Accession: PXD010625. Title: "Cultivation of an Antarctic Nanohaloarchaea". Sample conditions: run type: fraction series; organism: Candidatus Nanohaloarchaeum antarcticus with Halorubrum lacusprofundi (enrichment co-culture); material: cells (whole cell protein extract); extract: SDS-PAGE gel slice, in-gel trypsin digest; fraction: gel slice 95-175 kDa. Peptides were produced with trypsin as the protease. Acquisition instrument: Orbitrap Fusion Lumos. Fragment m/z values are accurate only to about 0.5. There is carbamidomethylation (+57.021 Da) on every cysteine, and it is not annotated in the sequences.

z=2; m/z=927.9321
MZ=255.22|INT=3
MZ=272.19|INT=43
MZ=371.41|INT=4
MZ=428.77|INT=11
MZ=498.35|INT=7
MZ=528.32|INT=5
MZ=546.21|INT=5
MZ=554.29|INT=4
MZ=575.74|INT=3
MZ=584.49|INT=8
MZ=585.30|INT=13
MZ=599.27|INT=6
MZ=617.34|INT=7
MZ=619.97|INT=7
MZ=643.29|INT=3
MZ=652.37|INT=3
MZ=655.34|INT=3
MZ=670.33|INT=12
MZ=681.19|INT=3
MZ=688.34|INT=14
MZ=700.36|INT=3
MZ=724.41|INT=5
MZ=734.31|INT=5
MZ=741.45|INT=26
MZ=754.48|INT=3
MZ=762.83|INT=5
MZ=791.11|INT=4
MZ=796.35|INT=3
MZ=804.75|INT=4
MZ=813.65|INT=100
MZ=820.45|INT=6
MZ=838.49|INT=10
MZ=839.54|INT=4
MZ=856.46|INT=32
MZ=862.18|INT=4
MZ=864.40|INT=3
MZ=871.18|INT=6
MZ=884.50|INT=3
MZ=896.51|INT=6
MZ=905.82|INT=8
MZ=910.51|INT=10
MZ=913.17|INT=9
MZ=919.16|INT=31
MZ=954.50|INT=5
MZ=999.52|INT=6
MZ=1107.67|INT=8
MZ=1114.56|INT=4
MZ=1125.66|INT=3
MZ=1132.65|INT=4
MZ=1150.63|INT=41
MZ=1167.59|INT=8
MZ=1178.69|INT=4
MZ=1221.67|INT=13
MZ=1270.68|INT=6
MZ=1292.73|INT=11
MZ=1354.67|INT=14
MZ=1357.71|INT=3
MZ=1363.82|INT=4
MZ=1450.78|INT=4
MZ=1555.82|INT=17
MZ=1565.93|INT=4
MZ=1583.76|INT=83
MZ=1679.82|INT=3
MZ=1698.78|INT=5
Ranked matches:
1. GGDTGSAAAPVDDRSPEPR (99%)
Mods: none
Calculated monoisotopic mass: 1853.8504 Da
Mass error: -0.4 ppm
Explained intensity: 79%
Cleavages seen: 13 of 18
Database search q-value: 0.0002
Order not shown by the fragments: S6-A7, P10-V11, P16-E17, P18-R19
Peak assignments: 813.65 [y(16)(2+)] | 1583.76 [b(17)] | 272.19 [y(2)] | 1150.63 [y(10)-NH3] | 856.46 [y(7)] | 919.16 [precursor-H2O(2+)] | 741.45 [y(6)] | 1555.82 [a(17)] | 688.34 [b(9)] | 585.30 [y(5)] | 1221.67 [y(11)-NH3] | 670.33 [b(9)-H2O] | 1292.73 [y(12)-NH3] | 838.49 [y(7)-H2O] | 584.49 [y(10)(2+)] | 1167.59 [y(10)] | 619.97 [y(11)(2+)] | 617.34 [b(8)] | 498.35 [y(4)] | 1270.68 [b(14)] | 999.52 [b(12)] | 599.27 [b(8)-H2O] | 871.18 [y(17)(2+)] | 546.21 [b(7)] | 762.83 [y(15)(2+)] | 528.32 [b(7)-H2O] | 724.41 [y(6)-NH3] | 734.31 [y(14)(2+)] | 954.50 [y(8)-NH3] | 1450.78 [y(14)-NH3] | 1114.56 [b(13)] | 655.34 [y(12)(2+)] | 1357.71 [b(15)] | 884.50 [b(11)] | 255.22 [y(2)-NH3]